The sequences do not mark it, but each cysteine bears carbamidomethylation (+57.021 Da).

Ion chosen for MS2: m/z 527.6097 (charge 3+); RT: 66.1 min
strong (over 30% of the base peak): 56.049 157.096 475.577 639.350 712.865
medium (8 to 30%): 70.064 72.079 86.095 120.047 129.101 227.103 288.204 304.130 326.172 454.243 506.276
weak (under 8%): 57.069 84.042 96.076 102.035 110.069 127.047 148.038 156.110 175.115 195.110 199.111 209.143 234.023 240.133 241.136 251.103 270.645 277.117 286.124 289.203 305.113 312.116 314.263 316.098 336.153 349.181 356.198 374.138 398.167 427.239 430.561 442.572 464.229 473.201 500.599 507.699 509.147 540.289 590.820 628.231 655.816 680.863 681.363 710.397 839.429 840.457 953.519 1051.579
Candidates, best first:
1. GVM(+15.99)PEVIEAVHDLR (0.99)
Modified residues: oxidation on M3 | Theoretical neutral mass: 1579.8028 Da | Precursor error: +2.8 ppm | Matched intensity: 69% | Backbone bonds with an ion: 10 of 13 | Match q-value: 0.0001 | Protein match: A-type ATP synthase subunit I (atpI, I3R1C6) | Stretches of unproven order: G1-V2, V6-I7, H11-D12
Explained peaks: 70.064 is imm. P, 72.079 is imm. V, 86.095 is imm. L/I, 110.069 is imm. H, 129.101 is a2+, 157.096 is b2+, 175.115 is y1+, 227.103 is PE internal, 240.133 is b3-CH4SO+, 270.645 is y4++, 286.124 is b3-H2O+, 288.204 is y2+, 304.130 is b3+, 374.138 is M(+15.99)PE internal, 473.201 is VM(+15.99)PE internal, 475.577 is y12+++, 506.276 is prec-CH4SO+++, 540.289 is y4+, 590.820 is y10++, 639.350 is y5+, 680.863 is y12-CH4SO++, 681.363 is y12-CH4SO++ 13C, 710.397 is y6+, 712.865 is y12++, 839.429 is y7+, 1051.579 is y9+

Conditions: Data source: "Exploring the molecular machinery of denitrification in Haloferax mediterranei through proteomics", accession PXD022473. Sample from Haloferax mediterranei ATCC 33500. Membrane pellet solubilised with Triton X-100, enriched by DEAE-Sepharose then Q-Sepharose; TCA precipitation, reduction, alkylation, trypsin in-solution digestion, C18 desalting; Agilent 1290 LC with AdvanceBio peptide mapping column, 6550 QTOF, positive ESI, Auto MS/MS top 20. Sample conditions: strain: R-4 (ATCC 33500); material: membrane fraction (detergent micelles); genotype: wild type; treatment: anaerobic with 50 mM nitrate (denitrifying); time: 6 days anaerobic incubation; medium: 20% salt water with 0.5% yeast extract; extract: Triton X-100 solubilised membrane proteins; method: reversed-phase peptide LC, positive ESI QTOF, Auto MS/MS. Digestion enzyme: trypsin. Fragmentation type: CID.